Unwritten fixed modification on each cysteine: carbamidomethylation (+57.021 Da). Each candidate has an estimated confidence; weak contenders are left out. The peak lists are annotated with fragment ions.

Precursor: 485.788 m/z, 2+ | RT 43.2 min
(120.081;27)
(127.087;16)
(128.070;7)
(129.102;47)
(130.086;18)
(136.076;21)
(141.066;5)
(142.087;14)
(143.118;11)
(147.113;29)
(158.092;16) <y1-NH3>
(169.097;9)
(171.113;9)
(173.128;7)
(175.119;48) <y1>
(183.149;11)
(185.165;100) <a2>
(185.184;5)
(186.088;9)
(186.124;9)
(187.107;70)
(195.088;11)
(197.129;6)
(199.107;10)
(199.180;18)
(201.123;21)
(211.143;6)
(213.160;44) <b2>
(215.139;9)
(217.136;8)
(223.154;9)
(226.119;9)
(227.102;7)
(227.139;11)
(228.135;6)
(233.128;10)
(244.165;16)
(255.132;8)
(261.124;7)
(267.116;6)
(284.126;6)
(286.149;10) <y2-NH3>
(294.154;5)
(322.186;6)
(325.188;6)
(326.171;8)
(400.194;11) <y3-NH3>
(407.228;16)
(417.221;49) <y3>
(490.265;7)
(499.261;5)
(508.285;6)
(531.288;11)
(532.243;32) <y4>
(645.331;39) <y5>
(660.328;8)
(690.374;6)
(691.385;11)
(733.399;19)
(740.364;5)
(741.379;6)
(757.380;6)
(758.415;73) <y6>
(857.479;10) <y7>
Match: LVLLDNQR
Confidence in the match: confident
Other possibilities: nothing close

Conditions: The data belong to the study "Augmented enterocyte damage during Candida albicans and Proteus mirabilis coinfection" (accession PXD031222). Species in the dataset: Candida albicans and Proteus mirabilis HI4320. Protease: trypsin. What were the spectra measured on? Q Exactive HF.